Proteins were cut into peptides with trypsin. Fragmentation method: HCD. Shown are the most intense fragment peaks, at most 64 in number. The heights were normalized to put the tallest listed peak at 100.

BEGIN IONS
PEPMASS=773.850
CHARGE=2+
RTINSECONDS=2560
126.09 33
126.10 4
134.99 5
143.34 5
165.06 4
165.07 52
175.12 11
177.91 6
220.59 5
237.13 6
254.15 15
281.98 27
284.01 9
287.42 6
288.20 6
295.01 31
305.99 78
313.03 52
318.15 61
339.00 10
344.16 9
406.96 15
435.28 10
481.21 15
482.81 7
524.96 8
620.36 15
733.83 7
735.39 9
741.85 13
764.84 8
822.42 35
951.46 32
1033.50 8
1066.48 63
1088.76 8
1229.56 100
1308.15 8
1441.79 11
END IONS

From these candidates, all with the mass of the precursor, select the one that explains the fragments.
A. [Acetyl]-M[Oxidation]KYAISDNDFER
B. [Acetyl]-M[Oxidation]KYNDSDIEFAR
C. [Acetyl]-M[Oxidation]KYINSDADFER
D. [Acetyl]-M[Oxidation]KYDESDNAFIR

Candidate D. How many b and y ions does each candidate match? 5 for A, 5 for B, 5 for C and 11 for D.

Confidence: 0.99
Identified fragments: y1 (175.12), y2 (288.20), y3 (435.28), y5 (620.36), y6 (735.39), y7 (822.42), y8 (951.46), y9 (1066.48), y10 (1229.56), b2 (318.15), b3 (481.21), b2-CH4SO (254.15), prec-CH4SO^2 (741.85), prec-H2O^2 (764.84)